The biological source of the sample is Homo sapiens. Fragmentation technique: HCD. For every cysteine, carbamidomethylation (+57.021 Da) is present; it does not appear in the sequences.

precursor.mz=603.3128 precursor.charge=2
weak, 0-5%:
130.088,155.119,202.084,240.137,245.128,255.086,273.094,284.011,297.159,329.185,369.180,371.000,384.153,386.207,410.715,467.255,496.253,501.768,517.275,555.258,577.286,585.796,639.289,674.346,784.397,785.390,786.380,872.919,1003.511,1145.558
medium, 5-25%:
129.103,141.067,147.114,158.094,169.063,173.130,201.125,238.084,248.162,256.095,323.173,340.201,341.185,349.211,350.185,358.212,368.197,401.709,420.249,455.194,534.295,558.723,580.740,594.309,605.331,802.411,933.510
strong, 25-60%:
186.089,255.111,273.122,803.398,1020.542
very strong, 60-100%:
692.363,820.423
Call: ANSIQSANATTK
P(correct): 99%
PTMs: none | Elemental formula: C48H84N16O20 | Calculated mass: 1204.6048 Da | Precursor mass error: +5.2 ppm | Explained intensity: 83% | Protein match: RING1 and YY1-binding protein (RYBP, Q8N488) | Location: 125-136 | Taxon: Homo sapiens | Neutral mass: 1204.611 Da | Residues whose order the peaks leave open: A1-N2
Fragment ions: 820.423 -> y8 | 692.363 -> y7 | 803.398 -> y8-NH3 | 255.111 -> b3-H2O | 186.089 -> b2 | 273.122 -> b3 | 1020.542 -> y10 | 933.510 -> y9 | 802.411 -> y8-H2O | 368.197 -> b4-H2O | 605.331 -> y6 | 173.130 -> internal SI-CO | 534.295 -> y5 | 349.211 -> y3 | 248.162 -> y2 | 401.709 -> y8-H2O^2 | 169.063 -> b2-NH3 | 129.103 -> y1-H2O | 358.212 -> a4 | 201.125 -> internal SI | 420.249 -> y4 | 594.309 -> precursor-H2O^2 | 147.114 -> y1 | 158.094 -> a2 | 256.095 -> b3-NH3 | 329.185 -> internal SIQ | 410.715 -> y8^2 | 202.084 -> internal NS | 386.207 -> b4 | 467.255 -> y9^2 | 1003.511 -> y10-NH3 | 369.180 -> b4-NH3 | 130.088 -> y1-NH3 | 674.346 -> y7-H2O | 501.768 -> y10-H2O^2 | 786.380 -> b8 | 496.253 -> b5-H2O | 245.128 -> a3